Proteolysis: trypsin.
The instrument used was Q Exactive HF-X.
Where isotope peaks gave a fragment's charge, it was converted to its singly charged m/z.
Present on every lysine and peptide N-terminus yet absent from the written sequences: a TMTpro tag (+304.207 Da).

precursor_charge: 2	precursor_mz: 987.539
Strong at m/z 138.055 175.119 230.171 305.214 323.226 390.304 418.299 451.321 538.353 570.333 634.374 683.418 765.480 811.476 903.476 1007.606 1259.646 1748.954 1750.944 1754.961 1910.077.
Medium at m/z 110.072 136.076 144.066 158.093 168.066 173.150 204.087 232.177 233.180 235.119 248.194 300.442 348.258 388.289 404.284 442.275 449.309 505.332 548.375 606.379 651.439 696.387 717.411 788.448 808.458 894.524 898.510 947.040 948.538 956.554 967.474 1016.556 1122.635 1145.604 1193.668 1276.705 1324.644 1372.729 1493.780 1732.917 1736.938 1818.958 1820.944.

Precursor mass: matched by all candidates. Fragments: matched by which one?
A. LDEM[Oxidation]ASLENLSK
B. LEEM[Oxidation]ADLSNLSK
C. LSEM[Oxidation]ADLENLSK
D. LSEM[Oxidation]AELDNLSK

C. b and y ions matched: 8 for A, 5 for B, 12 for C and 9 for D.

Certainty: confident
Identified fragments: 451.32 (y1), 305.21 (whole tag), 418.30 (b1), 903.48 (b6-CH4SO), 538.35 (y2), 1007.61 (y6), 634.37 (b3), 1259.65 (b9-CH4SO), 390.30 (a1), 765.48 (y4), 967.47 (b6), 894.52 (y5), 505.33 (b2), 651.44 (y3), 1145.60 (b8-CH4SO), 717.41 (b4-CH4SO), 1372.73 (b10-CH4SO), 1016.56 (b7-CH4SO), 1193.67 (y8), 606.38 (a3), 1122.64 (y7), 1276.71 (y9-CH4SO), 788.45 (b5-CH4SO)